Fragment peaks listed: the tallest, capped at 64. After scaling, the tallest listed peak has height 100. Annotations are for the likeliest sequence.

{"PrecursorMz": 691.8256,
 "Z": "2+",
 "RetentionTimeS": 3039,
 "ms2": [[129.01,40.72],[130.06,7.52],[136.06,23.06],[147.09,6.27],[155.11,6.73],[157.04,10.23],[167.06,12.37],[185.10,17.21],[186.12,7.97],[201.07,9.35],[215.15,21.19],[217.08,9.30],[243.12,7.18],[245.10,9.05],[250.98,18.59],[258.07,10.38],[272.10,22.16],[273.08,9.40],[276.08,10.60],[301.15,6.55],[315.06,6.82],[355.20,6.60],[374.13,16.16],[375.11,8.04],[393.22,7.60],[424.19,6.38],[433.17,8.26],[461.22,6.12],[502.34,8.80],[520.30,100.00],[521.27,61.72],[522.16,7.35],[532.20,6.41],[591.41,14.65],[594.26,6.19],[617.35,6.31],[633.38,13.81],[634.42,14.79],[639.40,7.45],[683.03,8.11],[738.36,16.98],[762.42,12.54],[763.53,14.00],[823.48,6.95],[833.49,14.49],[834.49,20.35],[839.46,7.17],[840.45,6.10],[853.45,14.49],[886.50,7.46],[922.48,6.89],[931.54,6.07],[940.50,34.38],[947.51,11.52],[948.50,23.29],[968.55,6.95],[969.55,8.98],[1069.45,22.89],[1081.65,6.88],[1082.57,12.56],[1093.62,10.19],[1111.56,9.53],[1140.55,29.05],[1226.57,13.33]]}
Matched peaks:
y4: 520.30
y8: 940.50
y10: 1140.55
y9: 1069.45
a2: 215.15
y1: 185.10
y6: 738.36
y5: 591.41
y7: 853.45
y1-18: 167.06
y4-18 or a5: 502.34
y3: 433.17
parent-18^2: 683.03
b2: 243.12
a6: 617.35
First choice: ELAESDFASTFR[+10.0083], probability 99%
Elemental formula: C54[13C]6H89N11[15N]4O22
Precursor mass error: -1.6 ppm
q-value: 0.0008
Taxon: Homo sapiens

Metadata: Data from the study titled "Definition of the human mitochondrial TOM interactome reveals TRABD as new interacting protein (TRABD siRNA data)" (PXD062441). This one is from Homo sapiens. The sample: strain: HEK293 Flp-In T-REx; material: whole cell lysate; medium: SILAC DMEM high glucose with 10% dialyzed FBS; time: 72 h after siRNA transfection; silac mix: TRABD siRNA versus non-targeting siRNA. Peptides were generated by digestion with trypsin. Instrument = Orbitrap Ascend; fragmentation = HCD. Fragment m/z values are accurate only to about 0.5.